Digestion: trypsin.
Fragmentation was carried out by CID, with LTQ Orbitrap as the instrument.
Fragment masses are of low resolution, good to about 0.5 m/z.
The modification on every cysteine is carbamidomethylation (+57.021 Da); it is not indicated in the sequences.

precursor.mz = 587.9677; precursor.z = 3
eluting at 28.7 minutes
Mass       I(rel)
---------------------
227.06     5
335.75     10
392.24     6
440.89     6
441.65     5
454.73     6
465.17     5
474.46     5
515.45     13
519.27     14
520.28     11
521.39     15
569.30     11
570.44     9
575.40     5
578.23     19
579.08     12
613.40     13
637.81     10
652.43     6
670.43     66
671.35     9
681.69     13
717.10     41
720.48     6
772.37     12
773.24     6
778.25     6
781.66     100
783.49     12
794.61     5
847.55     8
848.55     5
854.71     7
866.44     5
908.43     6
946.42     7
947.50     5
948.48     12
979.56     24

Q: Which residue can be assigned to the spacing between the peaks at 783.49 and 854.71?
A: The match is alanine (A): gap 71.22, residue mass 71.04.

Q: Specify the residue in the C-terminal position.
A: The residue is arginine (R).

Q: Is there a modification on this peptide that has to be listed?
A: No reportable modification.

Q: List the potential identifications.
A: SLEASHVIAAIGGDHER (0.99)

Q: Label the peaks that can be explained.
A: 335.75 is y6++; 392.24 is y7++; 521.39 is y15+++; 569.30 is y11++; 575.40 is b12++; 613.40 is y5; 637.81 is y12++; 670.43 is y6; 671.35 is y6 isotope; 681.69 is y13++; 717.10 is y14++; 781.66 is y15++; 783.49 is y7; 794.61 is b16++; 854.71 is y8; 979.56 is b10

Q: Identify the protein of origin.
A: Cysteine desulfurase (iscS_3, A0A1F2PHN3, Acetobacterium wieringae), residues 330 to 346; number of other genes with the same peptide: 1.

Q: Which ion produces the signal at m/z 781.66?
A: Peak at m/z 781.66, assigned y15++: the last 15 residues (EASHVIAAIGGDHER), charge 2+.

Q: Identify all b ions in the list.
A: b10, b12 and b16.

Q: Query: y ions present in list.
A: y5, y6, y7, y8, y11, y12, y13, y14 and y15.